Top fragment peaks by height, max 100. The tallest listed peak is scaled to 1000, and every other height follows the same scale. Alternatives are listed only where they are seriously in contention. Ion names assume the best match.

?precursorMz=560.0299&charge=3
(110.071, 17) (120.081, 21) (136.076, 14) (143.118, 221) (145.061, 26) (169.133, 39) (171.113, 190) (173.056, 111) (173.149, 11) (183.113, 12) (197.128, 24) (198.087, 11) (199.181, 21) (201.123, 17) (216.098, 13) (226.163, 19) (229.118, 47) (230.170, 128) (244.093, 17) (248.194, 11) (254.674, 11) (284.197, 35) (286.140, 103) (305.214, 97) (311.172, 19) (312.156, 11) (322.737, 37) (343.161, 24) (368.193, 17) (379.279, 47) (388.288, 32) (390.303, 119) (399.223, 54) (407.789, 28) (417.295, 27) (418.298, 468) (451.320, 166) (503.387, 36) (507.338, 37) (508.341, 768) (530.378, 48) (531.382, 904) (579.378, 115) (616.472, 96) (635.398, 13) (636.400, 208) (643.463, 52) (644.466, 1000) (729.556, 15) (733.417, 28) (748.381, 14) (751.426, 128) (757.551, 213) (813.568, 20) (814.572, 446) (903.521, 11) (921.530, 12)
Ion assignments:
451.320  y1+ +K(tmtpro)
226.163  y1++
508.341  y2+ +G
254.674  y2++
579.378  y3+ +A
636.400  y4+ +G
751.426  y5+ +D
921.530  y7+ +GL
418.298  b1+ +(tmtpro)-I
531.382  b2+ +L
644.466  b3+ +I
757.551  b4+ +L
814.572  b5+ +G
733.417  y5-H2O+
903.521  y7-H2O+
390.303  a1+
503.387  a2+
616.472  a3+
729.556  a4+
143.118  internal LG-CO
145.061  internal DG-CO
171.113  internal LG
173.056  internal DG
201.123  internal LD-CO
229.118  internal LD
244.093  internal DGA
284.197  internal ILG
286.140  internal GLD
343.161  internal GLDG
399.223  internal LGLD
305.214  whole tag
Putative peptide: (tmtpro)-ILILGLDGAGK(tmtpro), probability 0.99
Modifications: a TMTpro tag on the N-terminus and a TMTpro tag on K11
Molecular formula: C65[13C]14H138N14[15N]4O20
Precursor mass error: -0.4 ppm
Intensity explained: 89%
Backbone bonds with an ion: 10 of 10

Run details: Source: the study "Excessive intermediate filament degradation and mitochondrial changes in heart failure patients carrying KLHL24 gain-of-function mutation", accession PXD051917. Sample species: Homo sapiens. Digestion was done with trypsin. Mass spectrometer: Orbitrap Exploris 480. Fragmentation method: HCD.